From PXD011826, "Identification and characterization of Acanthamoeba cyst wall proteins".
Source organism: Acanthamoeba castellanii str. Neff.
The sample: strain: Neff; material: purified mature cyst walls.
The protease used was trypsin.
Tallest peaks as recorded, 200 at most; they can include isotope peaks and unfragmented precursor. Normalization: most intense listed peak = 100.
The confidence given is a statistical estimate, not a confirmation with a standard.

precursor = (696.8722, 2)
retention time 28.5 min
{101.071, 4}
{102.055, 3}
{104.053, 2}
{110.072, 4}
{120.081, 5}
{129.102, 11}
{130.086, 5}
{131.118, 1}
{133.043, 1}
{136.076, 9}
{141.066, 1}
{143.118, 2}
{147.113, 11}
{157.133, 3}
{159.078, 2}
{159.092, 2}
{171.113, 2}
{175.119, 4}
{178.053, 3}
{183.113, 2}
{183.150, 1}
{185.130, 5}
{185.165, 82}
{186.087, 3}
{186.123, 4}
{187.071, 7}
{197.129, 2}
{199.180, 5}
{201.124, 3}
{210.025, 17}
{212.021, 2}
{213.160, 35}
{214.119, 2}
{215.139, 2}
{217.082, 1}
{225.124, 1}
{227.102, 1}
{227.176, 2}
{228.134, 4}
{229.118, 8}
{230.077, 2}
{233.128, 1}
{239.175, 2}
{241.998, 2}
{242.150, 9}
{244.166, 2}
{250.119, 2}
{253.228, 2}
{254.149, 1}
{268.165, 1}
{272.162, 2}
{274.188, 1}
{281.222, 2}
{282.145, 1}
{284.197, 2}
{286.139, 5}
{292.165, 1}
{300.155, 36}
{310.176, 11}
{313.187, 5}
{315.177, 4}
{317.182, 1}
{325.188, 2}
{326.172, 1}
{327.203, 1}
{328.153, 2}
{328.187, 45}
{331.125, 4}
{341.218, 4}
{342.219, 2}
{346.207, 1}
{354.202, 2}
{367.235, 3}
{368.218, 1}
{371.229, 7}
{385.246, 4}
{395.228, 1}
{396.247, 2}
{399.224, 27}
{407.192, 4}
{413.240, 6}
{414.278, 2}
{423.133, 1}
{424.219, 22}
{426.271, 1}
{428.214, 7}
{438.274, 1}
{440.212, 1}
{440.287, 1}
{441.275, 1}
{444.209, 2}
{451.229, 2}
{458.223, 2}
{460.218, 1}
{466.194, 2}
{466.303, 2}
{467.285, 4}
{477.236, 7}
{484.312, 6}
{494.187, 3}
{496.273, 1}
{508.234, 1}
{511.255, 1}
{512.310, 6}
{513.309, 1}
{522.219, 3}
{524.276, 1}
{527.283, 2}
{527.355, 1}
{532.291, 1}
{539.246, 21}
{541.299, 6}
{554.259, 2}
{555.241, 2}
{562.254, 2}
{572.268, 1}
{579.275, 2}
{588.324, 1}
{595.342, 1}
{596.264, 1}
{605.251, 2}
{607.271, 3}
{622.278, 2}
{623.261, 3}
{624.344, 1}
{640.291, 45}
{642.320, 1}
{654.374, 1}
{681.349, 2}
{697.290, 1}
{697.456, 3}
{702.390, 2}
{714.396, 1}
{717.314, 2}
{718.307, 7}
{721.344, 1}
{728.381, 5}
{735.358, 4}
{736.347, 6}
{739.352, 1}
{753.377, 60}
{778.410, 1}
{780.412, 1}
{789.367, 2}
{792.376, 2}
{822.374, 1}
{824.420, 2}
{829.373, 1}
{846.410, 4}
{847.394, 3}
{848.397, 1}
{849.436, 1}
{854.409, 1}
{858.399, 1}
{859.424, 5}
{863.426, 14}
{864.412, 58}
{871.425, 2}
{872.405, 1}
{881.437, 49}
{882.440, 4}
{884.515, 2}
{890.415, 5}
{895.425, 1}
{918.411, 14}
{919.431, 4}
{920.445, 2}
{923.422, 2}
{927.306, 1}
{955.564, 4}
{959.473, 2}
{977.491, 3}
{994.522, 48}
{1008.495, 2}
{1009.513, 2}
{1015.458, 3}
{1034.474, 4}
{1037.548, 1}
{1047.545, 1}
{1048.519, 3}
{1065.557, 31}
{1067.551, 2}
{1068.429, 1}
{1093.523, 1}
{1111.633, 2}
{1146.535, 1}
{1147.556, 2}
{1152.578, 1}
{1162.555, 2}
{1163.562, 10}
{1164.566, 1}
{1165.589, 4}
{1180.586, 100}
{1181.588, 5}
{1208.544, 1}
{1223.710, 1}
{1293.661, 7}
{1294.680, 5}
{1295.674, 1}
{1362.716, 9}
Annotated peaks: 147.113 y1 +K, 310.176 y2 +Y, 424.219 y3 +N, 539.246 y4 +D, 640.291 y5 +T, 753.377 y6 +L, 881.437 y7 +Q, 994.522 y8 +L, 1065.557 y9 +A, 1180.586 y10 +D, 1293.661 y11 +L, 213.160 b2 +VL, 328.187 b3 +D, 399.224 b4 +A, 512.310 b5 +L, 129.102 y1-H2O, 130.086 y1-NH3, 292.165 y2-H2O, 407.192 y3-NH3, 522.219 y4-NH3, 622.278 y5-H2O, 623.261 y5-NH3, 736.347 y6-NH3, 863.426 y7-H2O, 864.412 y7-NH3, 977.491 y8-NH3, 1047.545 y9-H2O, 524.276 y9-H2O 2+, 1163.562 y10-NH3, 185.165 a2, 371.229 a4, 484.312 a5, 157.133 int(AL-CO), 159.078 int(DA-CO), 185.130 int(AL), 187.071 int(DA), 197.129 int(LT-H2O), 201.124 int(LD-CO), 215.139 int(LT), 217.082 int(TD), 229.118 int(LD), 230.077 int(DN), 242.150 int(LQ), 300.155 int(LDA), 313.187 int(ALQ), 331.125 int(TDN), 413.240 int(LDAL), 426.271 int(ALQL), 428.214 int(DALQ), 444.209 int(LTDN), 458.223 int(QLTD), 494.187 int(TDNY), 101.071 imm. Q, 136.076 imm. Y, 513.309 b5 iso1, 882.440 y7 iso1, 1164.566 y10-NH3 iso1, 1181.588 y10 iso1
Candidate sequences:
1) VLDALQLTDNYK | 0.99
Cleavages seen: 11 of 11; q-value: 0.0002; Residues whose order the peaks leave open: none
Likely also present: IINVIGDPIDEKGPIYSNK (3+), giving 227.176 b2, 341.218 b3, 440.287 b4, 511.255 y4, 778.410 y7